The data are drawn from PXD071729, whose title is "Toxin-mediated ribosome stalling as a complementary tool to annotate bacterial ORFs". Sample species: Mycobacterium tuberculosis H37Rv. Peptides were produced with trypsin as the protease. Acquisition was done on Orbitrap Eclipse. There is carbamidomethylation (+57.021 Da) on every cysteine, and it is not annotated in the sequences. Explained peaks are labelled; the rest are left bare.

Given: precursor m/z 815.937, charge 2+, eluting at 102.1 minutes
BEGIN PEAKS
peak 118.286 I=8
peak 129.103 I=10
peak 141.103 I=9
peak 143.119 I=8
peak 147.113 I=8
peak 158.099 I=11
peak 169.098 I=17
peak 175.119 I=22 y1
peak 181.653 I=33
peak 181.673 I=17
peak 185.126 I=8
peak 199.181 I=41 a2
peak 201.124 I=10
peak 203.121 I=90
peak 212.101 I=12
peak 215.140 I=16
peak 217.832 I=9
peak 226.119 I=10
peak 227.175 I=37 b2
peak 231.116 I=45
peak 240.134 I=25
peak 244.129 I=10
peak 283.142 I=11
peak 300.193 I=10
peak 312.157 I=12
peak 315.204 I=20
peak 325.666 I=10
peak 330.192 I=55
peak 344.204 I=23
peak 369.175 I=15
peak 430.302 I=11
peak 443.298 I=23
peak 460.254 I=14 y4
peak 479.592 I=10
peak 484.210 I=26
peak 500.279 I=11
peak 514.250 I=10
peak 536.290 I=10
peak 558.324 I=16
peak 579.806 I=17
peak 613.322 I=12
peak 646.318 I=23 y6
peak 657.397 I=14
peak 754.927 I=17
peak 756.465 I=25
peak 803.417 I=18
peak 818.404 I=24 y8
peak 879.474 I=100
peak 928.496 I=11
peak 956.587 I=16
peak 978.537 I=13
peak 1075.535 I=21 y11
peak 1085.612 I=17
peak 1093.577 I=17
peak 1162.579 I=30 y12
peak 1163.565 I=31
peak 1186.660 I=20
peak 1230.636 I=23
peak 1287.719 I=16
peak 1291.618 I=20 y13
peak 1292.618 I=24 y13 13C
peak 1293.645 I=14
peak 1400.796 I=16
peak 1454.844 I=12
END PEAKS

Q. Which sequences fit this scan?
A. LLLESGSITAGEIGDR
Posterior probability: 99%
Probably co-isolated: MVLTTETVVVDKPAK [z=2] - 147.113 y1; 231.116 b2; 315.204 y3; 344.204 b3; 443.298 y4; 558.324 y5; 657.397 y6; 756.465 y7; 956.587 y9; 1287.719 y12; 1400.796 y13